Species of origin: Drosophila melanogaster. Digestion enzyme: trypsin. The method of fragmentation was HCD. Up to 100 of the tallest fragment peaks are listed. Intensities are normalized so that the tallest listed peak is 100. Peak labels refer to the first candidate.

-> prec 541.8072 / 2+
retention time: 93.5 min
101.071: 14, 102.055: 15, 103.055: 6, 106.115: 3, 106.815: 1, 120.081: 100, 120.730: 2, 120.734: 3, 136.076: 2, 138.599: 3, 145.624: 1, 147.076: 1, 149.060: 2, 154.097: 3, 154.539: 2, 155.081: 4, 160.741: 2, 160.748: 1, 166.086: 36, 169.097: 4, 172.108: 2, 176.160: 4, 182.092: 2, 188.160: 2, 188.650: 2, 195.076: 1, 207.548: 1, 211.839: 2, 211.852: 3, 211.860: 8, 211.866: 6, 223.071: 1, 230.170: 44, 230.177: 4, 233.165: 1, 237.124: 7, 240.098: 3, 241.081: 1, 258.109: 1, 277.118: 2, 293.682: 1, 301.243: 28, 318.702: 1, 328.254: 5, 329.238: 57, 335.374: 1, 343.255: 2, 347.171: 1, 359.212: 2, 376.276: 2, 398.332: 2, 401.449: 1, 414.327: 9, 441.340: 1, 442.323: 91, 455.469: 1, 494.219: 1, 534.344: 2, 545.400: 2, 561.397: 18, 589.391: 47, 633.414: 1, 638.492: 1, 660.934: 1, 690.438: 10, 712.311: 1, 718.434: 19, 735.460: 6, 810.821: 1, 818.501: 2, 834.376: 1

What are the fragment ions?
- 166.09: y1
- 237.12: y2
- 329.24: b1
- 442.32: b2
- 589.39: b3
- 718.43: b4
- 347.17: y3-H2O
- 301.24: a1
- 414.33: a2
- 561.40: a3
- 690.44: a4
- 240.10: internal EQ-H2O
- 258.11: internal EQ
- 277.12: internal FE
- 101.07: immonium Q
- 102.06: immonium E
- 120.08: immonium F
- 230.17: cleaved tag

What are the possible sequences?
[+229.1629]-VLFEQAF
Est. probability: 95%

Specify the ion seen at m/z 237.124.
The peak at m/z 237.124 comes from y2, that is, the last 2 residues (AF), charge 1+.

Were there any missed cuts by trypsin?
Missed sites: 0.

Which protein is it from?
REST corepressor (CoRest, Q59E36), residues 187 to 193; the same sequence is also encoded elsewhere (other genes: 1).

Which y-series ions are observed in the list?
y1 and y2.